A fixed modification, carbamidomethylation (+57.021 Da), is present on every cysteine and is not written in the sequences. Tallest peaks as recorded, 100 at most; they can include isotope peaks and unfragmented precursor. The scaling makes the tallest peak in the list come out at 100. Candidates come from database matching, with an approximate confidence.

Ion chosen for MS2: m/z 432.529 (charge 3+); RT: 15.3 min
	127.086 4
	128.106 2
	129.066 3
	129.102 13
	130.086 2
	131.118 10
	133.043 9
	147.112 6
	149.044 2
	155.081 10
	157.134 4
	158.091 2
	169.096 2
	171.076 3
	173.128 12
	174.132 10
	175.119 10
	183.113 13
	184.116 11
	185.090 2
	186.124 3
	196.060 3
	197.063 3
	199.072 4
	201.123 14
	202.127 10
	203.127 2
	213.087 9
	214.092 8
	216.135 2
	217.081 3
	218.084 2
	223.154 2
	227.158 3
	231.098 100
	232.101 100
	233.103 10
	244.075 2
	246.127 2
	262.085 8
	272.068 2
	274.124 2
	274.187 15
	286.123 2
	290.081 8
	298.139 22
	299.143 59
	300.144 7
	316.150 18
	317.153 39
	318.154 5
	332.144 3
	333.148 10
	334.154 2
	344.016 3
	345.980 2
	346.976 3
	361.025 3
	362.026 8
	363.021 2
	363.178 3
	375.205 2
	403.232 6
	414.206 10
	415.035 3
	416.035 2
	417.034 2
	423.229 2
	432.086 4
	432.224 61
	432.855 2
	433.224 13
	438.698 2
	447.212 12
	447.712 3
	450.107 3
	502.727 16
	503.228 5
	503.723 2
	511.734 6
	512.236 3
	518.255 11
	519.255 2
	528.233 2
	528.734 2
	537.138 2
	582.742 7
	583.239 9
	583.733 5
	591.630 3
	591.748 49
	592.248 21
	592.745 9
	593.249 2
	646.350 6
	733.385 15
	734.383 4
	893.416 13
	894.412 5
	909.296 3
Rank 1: LCECSKDEVR - high
Mods: only the fixed ones
Share of listed intensity explained: 26%
Cleavages seen: 9 of 9
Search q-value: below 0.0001
Organism: Dicentrarchus labrax
Stretches of unproven order: none
Annotated peaks: y1 = 175.12; y2 = 274.19; y3 = 403.23; y4 = 518.26; y5 = 646.35; y6 = 733.39; y7 = 893.42; y7²⁺ = 447.21; y8²⁺ = 511.73; y9²⁺ = 591.75; b2 = 274.12; y1-NH3 = 158.09; y7-NH3²⁺ = 438.70; y8-H2O²⁺ = 502.73; y9-H2O²⁺ = 582.74; y9-NH3²⁺ = 583.24; a2 = 246.13; imm(C(cam)) = 133.04; y7²⁺ iso1 = 447.71; y8-H2O²⁺ iso1 = 503.23; y8²⁺ iso1 = 512.24; y4 iso1 = 519.26; y9²⁺ iso1 = 592.25; y9²⁺ iso2 = 592.75; y9²⁺ iso3 = 593.25; y6 iso1 = 734.38; y7 iso1 = 894.41

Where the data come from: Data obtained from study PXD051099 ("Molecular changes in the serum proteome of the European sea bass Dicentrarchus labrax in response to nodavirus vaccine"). The origin of the sample is Dicentrarchus labrax. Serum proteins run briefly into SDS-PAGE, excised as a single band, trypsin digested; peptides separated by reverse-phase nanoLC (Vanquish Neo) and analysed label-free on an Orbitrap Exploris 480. For digestion, trypsin was used. The peptides were measured on Orbitrap Exploris 480.